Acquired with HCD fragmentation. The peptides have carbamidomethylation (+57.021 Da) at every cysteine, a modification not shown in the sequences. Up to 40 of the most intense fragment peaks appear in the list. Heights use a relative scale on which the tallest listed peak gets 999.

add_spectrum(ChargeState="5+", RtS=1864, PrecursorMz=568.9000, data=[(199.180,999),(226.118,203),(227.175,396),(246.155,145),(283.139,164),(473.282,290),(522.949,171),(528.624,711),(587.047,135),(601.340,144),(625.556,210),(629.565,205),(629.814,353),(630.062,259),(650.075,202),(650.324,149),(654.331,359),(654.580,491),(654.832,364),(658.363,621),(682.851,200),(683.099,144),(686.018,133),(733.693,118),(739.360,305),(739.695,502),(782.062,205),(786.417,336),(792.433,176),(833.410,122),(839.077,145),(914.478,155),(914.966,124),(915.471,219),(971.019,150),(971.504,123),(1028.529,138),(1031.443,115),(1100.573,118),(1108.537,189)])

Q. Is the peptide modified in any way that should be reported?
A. No, nothing to report.

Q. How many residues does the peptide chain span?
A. A total of 25 residues.

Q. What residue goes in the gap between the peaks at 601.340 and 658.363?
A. Taking the difference yields 57.023, in agreement with glycine (G), residue mass 57.021.

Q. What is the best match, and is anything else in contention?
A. ILVGNKCDLEDERVVGKEQGQNLAR
Certainty: very high

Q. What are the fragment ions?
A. 199.180: a(2); 227.175: b(2); 246.155: y(2); 473.282: y(4); 528.624: y(14)(3+); 601.340: y(5); 658.363: y(6); 686.018: y(18)(3+); 739.360: y(19)(3+); 739.695: y(19)(3+) isotope; 782.062: y(20)(3+); 786.417: y(7); 792.433: y(14)(2+); 839.077: y(22)(3+); 914.478: y(16)(2+); 915.471: y(8); 971.019: y(17)(2+); 1028.529: y(18)(2+); 1100.573: y(10); 1108.537: y(19)(2+)

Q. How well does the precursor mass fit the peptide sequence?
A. A theoretical m/z of 568.8995 puts the error at +0.9 ppm.

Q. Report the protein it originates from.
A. Ras-related protein Rap-1A (RAP1A, P62834), residues 112 to 136 (not unique: other genes encoding it, 2).